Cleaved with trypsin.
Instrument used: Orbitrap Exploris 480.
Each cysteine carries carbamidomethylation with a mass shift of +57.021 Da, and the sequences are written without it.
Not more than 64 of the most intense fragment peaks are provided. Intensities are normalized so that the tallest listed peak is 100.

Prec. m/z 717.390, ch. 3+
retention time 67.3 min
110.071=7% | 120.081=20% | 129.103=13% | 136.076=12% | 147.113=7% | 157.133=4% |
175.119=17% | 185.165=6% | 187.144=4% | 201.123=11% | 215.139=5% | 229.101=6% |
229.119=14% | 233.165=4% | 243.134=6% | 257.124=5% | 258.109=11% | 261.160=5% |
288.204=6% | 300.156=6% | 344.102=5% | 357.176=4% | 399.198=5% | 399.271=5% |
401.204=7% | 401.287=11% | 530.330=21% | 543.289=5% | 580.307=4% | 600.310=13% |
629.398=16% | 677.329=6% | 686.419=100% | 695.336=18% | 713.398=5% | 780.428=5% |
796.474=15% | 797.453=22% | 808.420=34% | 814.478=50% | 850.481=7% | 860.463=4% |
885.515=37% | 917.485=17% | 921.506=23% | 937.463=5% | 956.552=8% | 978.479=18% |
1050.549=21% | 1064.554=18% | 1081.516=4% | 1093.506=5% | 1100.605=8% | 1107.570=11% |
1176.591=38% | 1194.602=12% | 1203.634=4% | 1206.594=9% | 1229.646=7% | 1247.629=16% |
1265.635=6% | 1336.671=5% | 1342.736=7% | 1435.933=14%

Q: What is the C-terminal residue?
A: Arginine (R)

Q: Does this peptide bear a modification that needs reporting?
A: Nope.

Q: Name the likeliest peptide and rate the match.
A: LDEVTHIIEGSAAQGVEILR, probability 99%

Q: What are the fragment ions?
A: Imm-H (110.07) | y1+ (175.12) | a2+ (201.12) | internal IE-CO (215.14) | b2+ (229.12) | internal IE (243.13) | internal AQG (257.12) | y2+ (288.20) | internal IEG (300.16) | y3+ (401.29) | y4+ (530.33) | y5+ (629.40) | b6-H2O+ (677.33) | y6+ (686.42) | b6+ (695.34) | a7+ (780.43) | y7-H2O+ (796.47) | y7-NH3+ (797.45) | b7+ (808.42) | y7+ (814.48) | y8+ (885.52) | b8+ (921.51) | y9+ (956.55) | b9+ (1050.55) | y11+ (1100.61) | b10+ (1107.57) | b11-H2O+ (1176.59) | b11+ (1194.60) | y12+ (1229.65) | b12-H2O+ (1247.63) | b12+ (1265.64) | b13+ (1336.67) | y13+ (1342.74)
Likely also present: AGEIFGFLGPNGAGK (2+), giving y1+ (147.11) | b3+ (258.11) | y6+ (543.29) | y7+ (600.31) | y8+ (713.40) | y9+ (860.46) | y10+ (917.49) | y11+ (1064.55)